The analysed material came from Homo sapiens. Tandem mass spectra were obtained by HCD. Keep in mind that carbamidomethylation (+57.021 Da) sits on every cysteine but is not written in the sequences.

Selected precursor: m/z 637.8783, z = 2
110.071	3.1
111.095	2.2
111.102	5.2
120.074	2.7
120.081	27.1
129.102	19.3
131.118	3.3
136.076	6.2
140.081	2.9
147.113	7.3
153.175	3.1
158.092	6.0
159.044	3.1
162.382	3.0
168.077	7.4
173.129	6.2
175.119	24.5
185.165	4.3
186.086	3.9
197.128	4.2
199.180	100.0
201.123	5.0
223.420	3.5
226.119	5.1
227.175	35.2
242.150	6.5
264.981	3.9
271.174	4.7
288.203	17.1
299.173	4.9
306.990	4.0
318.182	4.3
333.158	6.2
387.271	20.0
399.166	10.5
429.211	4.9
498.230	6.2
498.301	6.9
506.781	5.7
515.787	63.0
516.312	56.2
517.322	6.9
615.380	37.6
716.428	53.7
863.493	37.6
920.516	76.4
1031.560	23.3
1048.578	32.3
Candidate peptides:
  LLQGFTVEVLR (99%)
PTMs: none
Molecular formula: C59H99N15O16
Matched intensity: 80%
Cleavages seen: 9 of 10
Protein match: cAMP-dependent protein kinase type II-beta regulatory subunit (PRKAR2B, P31323)
Organism: Homo sapiens
Precursor neutral mass: 1273.742 Da
Residues the ladder does not order: none
Interpreted peaks: a2 199.180; y8 920.516; y9-18^2 515.787; y4 516.312; y6 716.428; y5 615.380; y7 863.493; b2 227.175; y9 1048.578; Imm-F 120.081; y1 175.119; y3 387.271; y2 288.203; y4-18 498.301; int. LQ 242.150; int. TV-28 173.129; int. QGF 333.158; y1-17 158.092; int. TV 201.123; int. LQG 299.173; y2-17 271.174; int. QG 186.086